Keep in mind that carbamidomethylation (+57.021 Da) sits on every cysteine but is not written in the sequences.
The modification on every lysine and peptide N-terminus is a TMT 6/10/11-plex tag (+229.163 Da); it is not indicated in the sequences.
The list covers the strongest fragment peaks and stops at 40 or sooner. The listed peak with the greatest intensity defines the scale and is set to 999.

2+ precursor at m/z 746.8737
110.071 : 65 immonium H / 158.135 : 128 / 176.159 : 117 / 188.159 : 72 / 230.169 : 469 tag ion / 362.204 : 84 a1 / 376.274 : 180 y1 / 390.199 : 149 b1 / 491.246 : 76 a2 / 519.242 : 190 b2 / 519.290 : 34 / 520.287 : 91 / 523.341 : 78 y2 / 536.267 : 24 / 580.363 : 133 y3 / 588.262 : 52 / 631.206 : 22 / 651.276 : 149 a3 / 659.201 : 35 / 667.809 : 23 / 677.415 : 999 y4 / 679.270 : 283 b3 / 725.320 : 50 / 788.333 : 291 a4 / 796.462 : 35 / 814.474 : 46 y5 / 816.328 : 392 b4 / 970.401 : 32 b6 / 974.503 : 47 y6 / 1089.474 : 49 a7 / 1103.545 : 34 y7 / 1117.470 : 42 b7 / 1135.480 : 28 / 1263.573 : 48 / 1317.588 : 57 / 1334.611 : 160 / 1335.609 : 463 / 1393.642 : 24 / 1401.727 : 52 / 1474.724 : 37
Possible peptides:
1. CECHPGFK, 0.99
Mods: only the fixed ones
Theoretical neutral mass: 1491.7368 Da
Precursor mass error: -2.7 ppm
Matched intensity: 71%
Protein match: Uncharacterized protein (NEMVEDRAFT_v1g212, A7SBZ1)
Location: 147-154
Organism: Nematostella vectensis
Neutral mass: 1491.733 Da
Order taken from the database: none

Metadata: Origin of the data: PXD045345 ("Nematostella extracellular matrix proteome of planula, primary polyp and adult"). Taxon: Nematostella vectensis. The sample: material: decellularized mesoglea (extracellular matrix). The sample was digested using trypsin. Tandem mass spectra were obtained on Q Exactive.